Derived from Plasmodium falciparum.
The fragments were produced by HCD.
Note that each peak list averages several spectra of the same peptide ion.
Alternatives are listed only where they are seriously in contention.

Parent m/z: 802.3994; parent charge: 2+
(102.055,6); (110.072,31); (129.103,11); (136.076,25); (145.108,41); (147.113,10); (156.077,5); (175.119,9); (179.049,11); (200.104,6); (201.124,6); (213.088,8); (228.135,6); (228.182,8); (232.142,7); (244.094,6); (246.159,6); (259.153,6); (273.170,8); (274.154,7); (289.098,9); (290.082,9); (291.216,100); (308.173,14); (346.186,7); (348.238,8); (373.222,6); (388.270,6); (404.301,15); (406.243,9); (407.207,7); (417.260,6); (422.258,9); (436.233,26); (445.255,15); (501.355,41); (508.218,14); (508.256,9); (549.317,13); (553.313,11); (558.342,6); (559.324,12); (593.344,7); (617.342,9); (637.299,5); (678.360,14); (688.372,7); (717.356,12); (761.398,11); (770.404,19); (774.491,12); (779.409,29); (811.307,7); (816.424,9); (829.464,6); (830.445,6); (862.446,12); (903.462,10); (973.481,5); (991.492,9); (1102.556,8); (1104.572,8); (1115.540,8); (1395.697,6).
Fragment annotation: y1 = 291.216 | intact tag = 145.108 | y5 = 779.409 | b2 = 436.233 | imm Y = 136.076 | precursor-CH4SO²⁺ = 770.404 | b4 = 678.360 | b1 = 308.173 | b3 = 549.317 | y6-CH4SO = 862.446 | y3 = 553.313 | y5-H2O = 761.398 | y2 = 406.243 | y7-CH4SO = 991.492 | y8-CH4SO = 1104.572 | imm E = 102.055
Best hit: [+144.1021]-YQIEM[+15.9949]PEFDK[+144.1021] (0.99)
Modifications: an iTRAQ 4-plex tag on the N-terminus, oxidation on M5 and an iTRAQ 4-plex tag on K10 | Chemical formula: C67[13C]6H110N14[15N]2O22S | Bonds covered: 8 of 9 | Stretches of unproven order: P6-E7